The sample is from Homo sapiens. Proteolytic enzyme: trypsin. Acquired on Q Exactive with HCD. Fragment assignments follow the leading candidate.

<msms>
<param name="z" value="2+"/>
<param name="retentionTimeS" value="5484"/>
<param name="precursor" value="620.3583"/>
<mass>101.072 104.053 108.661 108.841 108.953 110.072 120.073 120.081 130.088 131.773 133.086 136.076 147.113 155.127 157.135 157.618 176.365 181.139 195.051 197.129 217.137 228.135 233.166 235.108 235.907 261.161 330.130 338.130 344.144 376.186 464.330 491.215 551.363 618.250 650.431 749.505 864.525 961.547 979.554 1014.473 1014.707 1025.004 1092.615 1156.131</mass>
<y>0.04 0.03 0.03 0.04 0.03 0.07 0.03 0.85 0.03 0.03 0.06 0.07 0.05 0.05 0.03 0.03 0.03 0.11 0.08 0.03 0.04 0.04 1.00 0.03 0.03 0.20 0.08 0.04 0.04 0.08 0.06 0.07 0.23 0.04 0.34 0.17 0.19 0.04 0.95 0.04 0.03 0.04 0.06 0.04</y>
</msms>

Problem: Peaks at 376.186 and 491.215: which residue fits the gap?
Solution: The observed gap, 115.029, agrees with the residue mass of aspartate (D), 115.027.

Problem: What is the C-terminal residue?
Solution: R, that is, arginine.

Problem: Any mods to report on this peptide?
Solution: Yes. Present: a heavy SILAC label on R11.

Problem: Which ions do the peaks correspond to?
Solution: 233.166 -> a2, 979.554 -> y9, 120.081 -> imm F, 650.431 -> y6, 551.363 -> y5, 261.161 -> b2, 864.525 -> y8, 749.505 -> y7, 181.139 -> y1, 330.130 -> internal-DDV, 376.186 -> b3, 491.215 -> b4, 464.330 -> y4, 344.144 -> internal-IDD, 961.547 -> y9-18

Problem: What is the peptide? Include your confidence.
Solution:
#1 FIDDVVSAVLR[+6.0201] (near certain, 99%)

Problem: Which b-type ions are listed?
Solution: b2, b3 and b4.

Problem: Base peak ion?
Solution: m/z 233.166 is a2: the first 2 residues (FI), charge 1+, minus CO.